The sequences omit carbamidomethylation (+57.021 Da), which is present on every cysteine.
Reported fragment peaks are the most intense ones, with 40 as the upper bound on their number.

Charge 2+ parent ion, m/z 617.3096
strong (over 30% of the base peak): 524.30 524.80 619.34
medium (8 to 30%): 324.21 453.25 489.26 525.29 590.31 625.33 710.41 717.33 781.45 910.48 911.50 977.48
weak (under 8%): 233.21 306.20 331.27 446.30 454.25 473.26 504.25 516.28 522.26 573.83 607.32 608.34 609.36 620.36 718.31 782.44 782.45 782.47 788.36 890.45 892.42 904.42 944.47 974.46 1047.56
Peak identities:
| m/z | ion |
|---|---|
| 306.20 | b3-18 |
| 324.21 | b3 |
| 331.27 | y3 |
| 446.30 | y4 |
| 453.25 | b4 |
| 524.30 | b5 |
| 573.83 | y10(2+) |
| 607.32 | b6-18 |
| 625.33 | b6 |
| 710.41 | y6 |
| 781.45 | y7 |
| 782.44 | y7 13C |
| 788.36 | b7 |
| 892.42 | y8-18 |
| 910.48 | y8 |
| 974.46 | b9 |
| 1047.56 | y9 |
Peptide call: SVHEATYDAIK
Chance of being right: 99%
PTMs: none
Theoretical neutral mass: 1232.6037 Da
Mass error: +0.8 ppm
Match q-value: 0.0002
Taxon: Saccharomyces cerevisiae

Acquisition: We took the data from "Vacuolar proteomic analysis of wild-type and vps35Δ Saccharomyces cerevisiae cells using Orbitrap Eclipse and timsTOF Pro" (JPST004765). The origin of the sample is Saccharomyces cerevisiae. Recorded for this sample: strain: BY4741; material: isolated vacuoles; genotype: wild type; time: stationary phase. Protease: trypsin. Low-resolution MS/MS; allow 0.5 m/z on fragment masses.